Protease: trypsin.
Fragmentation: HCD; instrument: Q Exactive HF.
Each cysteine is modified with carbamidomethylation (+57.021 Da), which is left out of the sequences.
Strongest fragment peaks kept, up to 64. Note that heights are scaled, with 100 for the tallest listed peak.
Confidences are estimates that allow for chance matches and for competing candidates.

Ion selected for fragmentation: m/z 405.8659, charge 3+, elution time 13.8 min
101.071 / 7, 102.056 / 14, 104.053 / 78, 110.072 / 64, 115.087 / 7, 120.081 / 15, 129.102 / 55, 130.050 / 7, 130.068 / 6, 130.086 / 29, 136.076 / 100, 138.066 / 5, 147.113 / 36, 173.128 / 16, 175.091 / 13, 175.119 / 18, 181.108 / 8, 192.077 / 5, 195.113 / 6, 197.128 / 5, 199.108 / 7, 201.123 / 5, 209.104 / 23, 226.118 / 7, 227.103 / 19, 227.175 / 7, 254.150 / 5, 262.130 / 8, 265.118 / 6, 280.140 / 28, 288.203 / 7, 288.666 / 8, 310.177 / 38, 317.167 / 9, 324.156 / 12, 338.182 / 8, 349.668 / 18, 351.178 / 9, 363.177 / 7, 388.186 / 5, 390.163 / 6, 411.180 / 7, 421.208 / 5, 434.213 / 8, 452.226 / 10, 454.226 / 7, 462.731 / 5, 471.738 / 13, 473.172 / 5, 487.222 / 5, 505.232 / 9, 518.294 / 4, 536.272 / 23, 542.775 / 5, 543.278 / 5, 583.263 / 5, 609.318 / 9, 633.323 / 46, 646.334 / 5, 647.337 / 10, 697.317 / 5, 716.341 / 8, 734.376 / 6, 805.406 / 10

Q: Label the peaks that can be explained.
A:
  102.056 Imm-E
  104.053 Imm-M
  110.072 Imm-H
  129.102 y1-18
  130.086 y1-17
  136.076 Imm-Y
  147.113 y1
  175.091 a2
  181.108 internal AH-28
  195.113 internal PP
  199.108 internal TP
  209.104 internal AH
  227.103 internal PE
  280.140 internal AAH
  310.177 y2
  317.167 y5^2
  324.156 internal PPE
  351.178 internal AAHA
  390.163 internal PEY
  411.180 b4
  421.208 y3-18
  462.731 y8-18^2
  471.738 y8^2
  487.222 internal PPEY
  536.272 y4
  542.775 y10^2
  543.278 y10^2 isotope
  583.263 b6
  633.323 y5
  734.376 y6
  805.406 y7

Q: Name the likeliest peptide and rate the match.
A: MAAHATPPEYK (99%)

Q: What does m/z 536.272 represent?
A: m/z 536.272 = y4; the last 4 residues (PEYK), charge 1+.

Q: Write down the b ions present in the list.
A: b4 and b6.